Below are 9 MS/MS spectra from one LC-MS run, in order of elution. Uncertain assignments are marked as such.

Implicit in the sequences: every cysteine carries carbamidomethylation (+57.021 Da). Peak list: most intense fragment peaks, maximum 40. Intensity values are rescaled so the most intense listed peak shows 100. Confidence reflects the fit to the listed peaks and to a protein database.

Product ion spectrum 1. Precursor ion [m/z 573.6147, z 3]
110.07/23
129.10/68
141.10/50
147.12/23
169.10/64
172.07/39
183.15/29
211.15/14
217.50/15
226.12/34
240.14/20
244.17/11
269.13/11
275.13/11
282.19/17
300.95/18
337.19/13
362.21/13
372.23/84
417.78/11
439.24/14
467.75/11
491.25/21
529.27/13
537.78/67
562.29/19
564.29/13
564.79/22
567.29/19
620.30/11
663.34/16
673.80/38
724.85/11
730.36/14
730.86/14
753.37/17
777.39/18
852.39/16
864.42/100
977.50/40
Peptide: GNVAHHHIDYSDPQK with an M+1 precursor
Estimated probability: 90%
Chemical formula: C74H108N24O24
Cleavages seen: 7 of 14
Source protein: DsbA family protein (RAK27_08750, A0AAW9JT19)
Protein's organism: Carnobacterium maltaromaticum
Annotation:
147.12  y1
372.23  y3
852.39  y7
620.30  y10(2+)
172.07  b2
753.37  b7
491.25  b9(2+)
673.80  b12(2+)
129.10  y1-H2O
110.07  imm. H

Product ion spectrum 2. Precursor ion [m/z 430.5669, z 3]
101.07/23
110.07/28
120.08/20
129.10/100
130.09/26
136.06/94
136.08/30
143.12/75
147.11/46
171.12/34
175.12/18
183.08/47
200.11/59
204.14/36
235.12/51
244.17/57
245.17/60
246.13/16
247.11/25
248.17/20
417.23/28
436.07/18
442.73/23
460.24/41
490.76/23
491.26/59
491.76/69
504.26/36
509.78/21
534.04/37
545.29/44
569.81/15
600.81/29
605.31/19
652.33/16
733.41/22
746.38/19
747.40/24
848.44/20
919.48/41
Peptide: AQAVADKNGWTK with an M+1 precursor
Estimated probability: 99%
Chemical formula: C56H89N17O18
Cleavages seen: 8 of 11
Source protein: Aldo/keto reductase (RAK27_17300, A0AAW9K0N8)
Protein's organism: Carnobacterium maltaromaticum
Annotation:
147.11  y1
248.17  y2
605.31  y5
733.41  y6
848.44  y7
919.48  y8
460.24  y8(2+)
509.78  y9(2+)
545.29  y10(2+)
200.11  b2
129.10  y1-H2O
130.09  y1-NH3
600.81  y11-NH3(2+)
183.08  b2-NH3
101.07  imm. Q

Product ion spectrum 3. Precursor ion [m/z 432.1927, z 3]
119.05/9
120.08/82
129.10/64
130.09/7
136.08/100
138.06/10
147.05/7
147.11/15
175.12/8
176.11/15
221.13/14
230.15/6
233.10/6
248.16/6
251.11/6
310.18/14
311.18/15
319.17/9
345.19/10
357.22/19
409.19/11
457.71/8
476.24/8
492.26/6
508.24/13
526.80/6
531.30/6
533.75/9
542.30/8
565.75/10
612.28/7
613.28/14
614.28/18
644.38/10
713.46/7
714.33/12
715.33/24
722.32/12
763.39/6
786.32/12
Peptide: YDTKDDFSM[+15.9949]R with an M+1 precursor
Estimated probability: 85%
Alternatives: another sequence or form [15%]
Chemical formula: C54H80N14O21S
Cleavages seen: 6 of 9
Source protein: HIT family protein (RAK27_15615, A0AAW9KD90)
Protein's organism: Carnobacterium maltaromaticum
Annotation:
175.12  y1
409.19  y3
786.32  y6
457.71  y7(2+)
508.24  y8(2+)
565.75  y9(2+)
345.19  y3-CH4SO
492.26  y4-CH4SO
722.32  y6-CH4SO
476.24  y8-CH4SO(2+)
533.75  y9-CH4SO(2+)
251.11  a2
120.08  imm. F
136.08  imm. Y

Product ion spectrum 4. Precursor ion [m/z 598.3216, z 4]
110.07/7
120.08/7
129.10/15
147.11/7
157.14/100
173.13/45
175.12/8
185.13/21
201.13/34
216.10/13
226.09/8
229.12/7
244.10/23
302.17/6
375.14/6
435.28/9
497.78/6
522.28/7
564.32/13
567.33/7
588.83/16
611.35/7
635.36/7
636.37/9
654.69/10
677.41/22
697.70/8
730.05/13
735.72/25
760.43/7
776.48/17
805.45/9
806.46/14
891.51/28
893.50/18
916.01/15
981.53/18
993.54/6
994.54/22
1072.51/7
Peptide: AINEMMDRPVVNKDVLEFIR with an M+1 precursor
Estimated probability: 75%
Alternatives: AIN[+0.9840]EMMDRPVVNKDVLEFIR [25%]
Source protein: tRNA 5-hydroxyuridine methyltransferase (trmR, A0AAW9JVG7)
Protein's organism: Carnobacterium maltaromaticum
Annotation (top candidate):
175.12  y1
435.28  y3
564.32  y4
677.41  y5
776.48  y6
891.51  y7
567.33  y9(2+)
916.01  y15(2+)
981.53  y16(2+)
654.69  y16(3+)
697.70  y17(3+)
735.72  y18(3+)
185.13  b2
157.14  a2
216.10  internal NE-CO
226.09  internal NE-H2O
244.10  internal NE
375.14  internal NEM
120.08  imm. F

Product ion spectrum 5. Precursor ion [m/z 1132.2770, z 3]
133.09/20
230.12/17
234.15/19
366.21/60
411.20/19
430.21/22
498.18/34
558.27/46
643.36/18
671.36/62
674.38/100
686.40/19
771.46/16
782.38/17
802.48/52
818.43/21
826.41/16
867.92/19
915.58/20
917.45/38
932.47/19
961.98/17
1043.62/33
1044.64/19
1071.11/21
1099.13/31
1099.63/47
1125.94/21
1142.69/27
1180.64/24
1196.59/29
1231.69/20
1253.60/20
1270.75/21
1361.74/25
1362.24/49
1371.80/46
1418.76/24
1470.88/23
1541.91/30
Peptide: FPNAQIFNTYGPTEATVAVTQVQIKPETLSK with an M+2 precursor
Estimated probability: 90%
Alternatives: FPNAQIFN[+0.9840]TYGPTEATVAVTQVQIKPETLSK with an M+1 precursor [5%]
Chemical formula: C154H242N38O48
Cleavages seen: 17 of 30
Source protein: D-alanine--D-alanyl carrier protein ligase (dltA, A0AAW9K4U0)
Protein's organism: Carnobacterium maltaromaticum
Annotation (top candidate):
234.15  y2
674.38  y6
802.48  y7
1043.62  y9
1142.69  y10
1270.75  y11
1371.80  y12
686.40  y12(2+)
1470.88  y13
1541.91  y14
771.46  y14(2+)
1099.13  y21(2+)
1180.64  y22(2+)
1361.74  y25(2+)
430.21  b4
558.27  b5
671.36  b6
818.43  b7
932.47  b8
1196.59  b10
1253.60  b11
643.36  a6
1125.94  precursor-NH3(3+)
230.12  internal TQ
411.20  internal PNAQ
1099.63  y21(2+) 13C
1362.24  y25(2+) 13C

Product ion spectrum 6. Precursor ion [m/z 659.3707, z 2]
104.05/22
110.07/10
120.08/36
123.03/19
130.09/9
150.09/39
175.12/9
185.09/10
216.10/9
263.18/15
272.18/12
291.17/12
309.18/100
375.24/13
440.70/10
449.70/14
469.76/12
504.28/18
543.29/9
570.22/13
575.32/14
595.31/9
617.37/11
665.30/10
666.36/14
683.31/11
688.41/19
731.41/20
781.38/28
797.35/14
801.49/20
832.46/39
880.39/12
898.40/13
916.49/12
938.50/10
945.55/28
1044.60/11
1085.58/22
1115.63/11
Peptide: TTAGWLITELGR
Estimated probability: 90%
Chemical formula: C59H96N16O18
Cleavages seen: 6 of 11
Source protein: Cytochrome ubiquinol oxidase subunit I (RAK27_00755, A0AAW9JXV2)
Protein's organism: Carnobacterium maltaromaticum
Annotation:
175.12  y1
575.32  y5
688.41  y6
801.49  y7
1044.60  y9
1115.63  y10
185.09  b2-H2O

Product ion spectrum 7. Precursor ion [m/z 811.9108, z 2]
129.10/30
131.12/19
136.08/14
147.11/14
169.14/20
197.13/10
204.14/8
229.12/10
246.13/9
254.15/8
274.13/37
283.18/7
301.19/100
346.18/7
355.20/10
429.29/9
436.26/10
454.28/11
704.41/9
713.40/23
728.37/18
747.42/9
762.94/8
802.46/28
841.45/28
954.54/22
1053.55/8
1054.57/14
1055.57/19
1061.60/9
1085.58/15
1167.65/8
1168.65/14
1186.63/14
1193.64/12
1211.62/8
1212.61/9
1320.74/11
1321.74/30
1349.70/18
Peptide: LCYTMLLENGLN[-17.0265]AK
Estimated probability: 35%
Alternatives: LCYTMLLEN[-17.0265]GLNAK [35%]; another sequence or form [30%]
Annotation (top candidate):
147.11  y1
728.37  y7
841.45  y8
954.54  y9
1085.58  y10
1186.63  y11
1349.70  y12
274.13  b2
129.10  y1-H2O
246.13  a2
346.18  internal TML
136.08  imm. Y

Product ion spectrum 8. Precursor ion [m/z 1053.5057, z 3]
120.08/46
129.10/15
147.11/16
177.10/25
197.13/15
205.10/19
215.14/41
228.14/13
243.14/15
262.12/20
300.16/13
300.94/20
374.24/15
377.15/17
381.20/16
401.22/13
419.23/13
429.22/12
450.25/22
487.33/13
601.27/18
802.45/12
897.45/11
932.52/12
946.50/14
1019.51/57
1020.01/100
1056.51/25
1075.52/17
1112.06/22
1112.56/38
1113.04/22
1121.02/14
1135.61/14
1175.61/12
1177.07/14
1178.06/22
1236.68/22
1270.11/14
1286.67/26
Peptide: EIGFGDWEGQ[+0.9840]PFSYAEENHLEAYINLK with an M+1 precursor
Estimated probability: 60%
Alternatives: EIGFGDWEGQPFSYAEENHLEAYINLK with an M+2 precursor [20%]; EIGFGDWEGQPFSYAEEN[+0.9840]HLEAYINLK with an M+1 precursor [10%]
Source protein: Histidine phosphatase family protein (RAK27_15150, A0AAW9JXI5)
Protein's organism: Carnobacterium maltaromaticum
Annotation (top candidate):
147.11  y1
374.24  y3
487.33  y4
897.45  y15(2+)
1019.51  y17(2+)
1112.56  y19(2+)
1177.07  y20(2+)
1270.11  y21(2+)
243.14  b2
300.16  b3
129.10  y1-H2O
1075.52  y18-NH3(2+)
429.22  b4-H2O
601.27  b6-H2O
215.14  a2
262.12  internal GFG
377.15  internal GFGD
120.08  imm. F
1020.01  y17(2+) 13C

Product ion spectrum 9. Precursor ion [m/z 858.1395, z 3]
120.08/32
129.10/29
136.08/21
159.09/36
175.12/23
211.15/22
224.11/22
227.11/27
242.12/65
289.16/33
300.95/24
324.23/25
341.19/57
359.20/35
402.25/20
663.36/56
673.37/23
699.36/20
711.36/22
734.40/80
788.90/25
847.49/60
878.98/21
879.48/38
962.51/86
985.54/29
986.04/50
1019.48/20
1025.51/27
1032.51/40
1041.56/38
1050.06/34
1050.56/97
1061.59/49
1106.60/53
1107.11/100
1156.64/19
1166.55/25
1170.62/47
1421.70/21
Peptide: GTTVIENVAREPEIVDLANFLNR with an M+2 precursor
Estimated probability: 98%
Chemical formula: C112H184N32O37
Cleavages seen: 13 of 22
Source protein: UDP-N-acetylglucosamine 1-carboxyvinyltransferase (murA, A0AAW9JLJ6)
Protein's organism: Carnobacterium maltaromaticum
Annotation:
175.12  y1
289.16  y2
402.25  y3
663.36  y5
734.40  y6
847.49  y7
962.51  y8
1061.59  y9
878.98  y15(2+)
985.54  y17(2+)
1050.06  y18(2+)
1106.60  y19(2+)
359.20  b4
1170.62  b11
242.12  b3-H2O
341.19  b4-H2O
227.11  internal EP
120.08  imm. F
879.48  y15(2+) 13C
986.04  y17(2+) 13C
1050.56  y18(2+) 13C
1107.11  y19(2+) 13C

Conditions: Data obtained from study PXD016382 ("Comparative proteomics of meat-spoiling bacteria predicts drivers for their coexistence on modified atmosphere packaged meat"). Conditions of this sample: material: bacterial cells; medium: meat simulation medium; time: exponential growth phase. Proteolytic enzyme: trypsin. These are HCD spectra acquired on Q Exactive HF-X.